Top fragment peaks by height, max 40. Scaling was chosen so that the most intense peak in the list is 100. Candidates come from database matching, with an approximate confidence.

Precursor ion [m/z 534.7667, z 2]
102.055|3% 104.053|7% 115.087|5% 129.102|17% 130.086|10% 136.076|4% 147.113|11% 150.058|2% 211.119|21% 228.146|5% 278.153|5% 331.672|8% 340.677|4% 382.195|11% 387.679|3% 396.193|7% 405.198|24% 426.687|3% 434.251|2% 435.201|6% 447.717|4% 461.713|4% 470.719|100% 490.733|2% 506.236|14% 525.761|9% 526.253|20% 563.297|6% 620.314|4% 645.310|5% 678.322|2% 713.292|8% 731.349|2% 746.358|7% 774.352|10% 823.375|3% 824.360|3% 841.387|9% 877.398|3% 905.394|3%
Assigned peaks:
ion	m/z
y1 +K	147.113
y2 +M	278.153
y4 +RE	563.297
y5 +D	678.322
y6 +Y	841.387
b2 +AR	228.146
b4 +YD	506.236
b5++ +R	331.672
b6++ +E	396.193
b7++ +M	461.713
y1-H2O	129.102
y1-NH3	130.086
y6-H2O	823.375
y6-NH3	824.360
y7-NH3++	490.733
b2-NH3	211.119
b5-NH3	645.310
b6-NH3	774.352
b6-NH3++	387.679
b7-NH3	905.394
prec-H2O++	525.761
prec-NH3++	526.253
internal RYD	435.201
E immonium	102.055
M immonium	104.053
Y immonium	136.076
Match: ARYDREMK - 99%
Modified residues: none
Calculated mass: 1067.5182 Da
Matched intensity: 53%
Protein: High mobility group protein B2 (Hmgb2, P30681)
Residues: 69-76
Taxon: Mus musculus
Residues the ladder does not order: A1-R2

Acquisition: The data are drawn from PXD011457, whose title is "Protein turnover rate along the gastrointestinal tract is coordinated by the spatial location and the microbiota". Biological source: Mus musculus. Sample details: treatment: germ-free. Digestion was done with trypsin. The fragments were produced by HCD.